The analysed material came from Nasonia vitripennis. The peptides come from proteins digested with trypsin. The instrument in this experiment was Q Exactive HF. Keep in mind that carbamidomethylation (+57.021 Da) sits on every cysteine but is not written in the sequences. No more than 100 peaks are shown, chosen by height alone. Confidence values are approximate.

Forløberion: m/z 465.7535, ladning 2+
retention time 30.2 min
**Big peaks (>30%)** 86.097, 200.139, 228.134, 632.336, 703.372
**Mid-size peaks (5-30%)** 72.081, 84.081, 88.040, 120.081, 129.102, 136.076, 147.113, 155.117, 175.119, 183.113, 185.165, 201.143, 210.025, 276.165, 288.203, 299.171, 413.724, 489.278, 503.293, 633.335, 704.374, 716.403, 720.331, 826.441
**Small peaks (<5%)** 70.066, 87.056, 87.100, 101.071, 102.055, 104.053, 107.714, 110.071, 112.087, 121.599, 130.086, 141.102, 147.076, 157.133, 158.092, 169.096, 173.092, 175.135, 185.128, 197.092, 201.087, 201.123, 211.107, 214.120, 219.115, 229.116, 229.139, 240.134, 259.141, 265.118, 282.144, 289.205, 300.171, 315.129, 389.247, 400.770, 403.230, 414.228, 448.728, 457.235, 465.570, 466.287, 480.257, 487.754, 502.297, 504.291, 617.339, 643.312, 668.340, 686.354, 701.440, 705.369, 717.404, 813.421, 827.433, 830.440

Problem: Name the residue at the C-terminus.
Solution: Arginine, R.

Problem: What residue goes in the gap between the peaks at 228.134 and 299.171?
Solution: The gap amounts to 71.037; the matching residue is alanine (A) at residue mass 71.037.

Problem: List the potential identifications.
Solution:
1. NLAENITR, 0.99

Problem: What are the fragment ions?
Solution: 175.119 y1, 276.165 y2, 389.247 y3, 503.293 y4, 632.336 y5, 703.372 y6, 228.134 b2, 299.171 b3, 158.092 y1-NH3, 259.141 y2-NH3, 211.107 b2-NH3, 282.144 b3-NH3, 87.056 a1, 200.139 a2, 157.133 internal-LA-CO, 173.092 internal-AE-CO, 185.128 internal-LA, 201.087 internal-AE, 315.129 internal-AEN, 86.097 immonium L/I, 102.055 immonium E, 112.087 immonium R-NH3, 87.100 immonium L/I iso1, 201.143 a2 iso1, 229.139 b2 iso1, 633.335 y5 iso1, 704.374 y6 iso1